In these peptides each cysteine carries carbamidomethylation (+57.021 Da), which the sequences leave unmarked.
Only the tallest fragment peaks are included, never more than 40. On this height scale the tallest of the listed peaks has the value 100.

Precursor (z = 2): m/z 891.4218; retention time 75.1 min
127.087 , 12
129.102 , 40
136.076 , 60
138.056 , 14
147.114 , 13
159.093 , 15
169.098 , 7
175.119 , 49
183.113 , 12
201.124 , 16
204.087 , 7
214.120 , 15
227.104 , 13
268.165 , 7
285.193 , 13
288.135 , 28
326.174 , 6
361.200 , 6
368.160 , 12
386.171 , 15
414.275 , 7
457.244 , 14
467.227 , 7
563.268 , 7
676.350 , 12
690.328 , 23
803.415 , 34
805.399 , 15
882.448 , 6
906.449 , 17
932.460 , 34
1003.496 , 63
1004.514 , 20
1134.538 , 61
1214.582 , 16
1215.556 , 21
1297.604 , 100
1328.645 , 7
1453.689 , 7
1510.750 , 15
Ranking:
- GDVGGVYMAELSNQWR - almost certain
Modifications: none; Chemical formula: C77H116N22O25S; Precursor mass error: +4.9 ppm; Matched intensity: 64%; Organism: Dreissena polymorpha; Observed mass: 1780.829 Da
Labelled peaks: y1 +R 175.119 | y2 +W 361.200 | y5 +SNQ 690.328 | y6 +L 803.415 | y7 +E 932.460 | y8 +A 1003.496 | y9 +M 1134.538 | y10 +Y 1297.604 | y12 +GV 1453.689 | y14++ +VG 805.399 | b5 386.171 | b5-H2O 368.160 | b6-H2O 467.227 | int LS-H2O 183.113 | int LS 201.124 | int VGG 214.120 | imm. Y 136.076 | imm. W 159.093

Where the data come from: The sample under study is from Dreissena polymorpha. The peptides result from digestion with trypsin. The mass spectrometer used for acquisition was Q Exactive HF.